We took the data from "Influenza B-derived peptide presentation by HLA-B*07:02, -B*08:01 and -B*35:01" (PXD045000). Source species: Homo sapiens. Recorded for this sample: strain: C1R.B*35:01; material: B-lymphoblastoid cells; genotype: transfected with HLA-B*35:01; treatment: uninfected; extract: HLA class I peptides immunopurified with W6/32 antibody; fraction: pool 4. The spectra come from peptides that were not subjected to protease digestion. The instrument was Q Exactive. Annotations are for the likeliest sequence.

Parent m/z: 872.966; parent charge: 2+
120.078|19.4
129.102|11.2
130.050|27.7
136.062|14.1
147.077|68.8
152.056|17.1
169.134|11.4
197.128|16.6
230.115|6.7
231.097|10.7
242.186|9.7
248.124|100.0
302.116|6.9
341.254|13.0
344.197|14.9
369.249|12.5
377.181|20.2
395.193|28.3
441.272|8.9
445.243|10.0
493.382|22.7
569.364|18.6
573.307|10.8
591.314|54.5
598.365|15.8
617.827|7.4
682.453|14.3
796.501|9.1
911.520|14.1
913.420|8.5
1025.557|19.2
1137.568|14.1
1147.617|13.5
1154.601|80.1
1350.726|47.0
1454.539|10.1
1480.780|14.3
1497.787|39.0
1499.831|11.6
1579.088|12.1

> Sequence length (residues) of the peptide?
A total of 15 residues.

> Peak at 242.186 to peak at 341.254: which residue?
The interval measures 99.068 and matches valine (V), residue mass 99.068.

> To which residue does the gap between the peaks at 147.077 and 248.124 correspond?
The interval measures 101.047 and matches threonine (T), residue mass 101.048.

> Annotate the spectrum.
  120.078 F immonium
  130.050 y1-17
  147.077 y1
  169.134 PV-28 internal
  197.128 PV internal
  230.115 y2-18
  231.097 y2-17
  242.186 b2
  248.124 y2
  341.254 b3
  344.197 PVF internal
  377.181 y3-18
  395.193 y3
  441.272 VLDI internal
  445.243 PVFT internal
  569.364 b5
  573.307 y5-18
  591.314 y5
  617.827 b11-17^2
  682.453 b6
  796.501 b7
  911.520 b8
  1025.557 b9
  1137.568 b10-17
  1154.601 b10
  1350.726 b12
  1480.780 b13-17
  1497.787 b13

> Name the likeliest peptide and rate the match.
IKVLDINDNEPVFTQ
Confidence in the match: 0.99
Close rivals: nothing close

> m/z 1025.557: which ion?
m/z: 1025.557 | Ion: b9 | Description: the first 9 residues (IKVLDINDN), charge 1+

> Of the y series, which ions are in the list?
y1, y2, y3 and y5.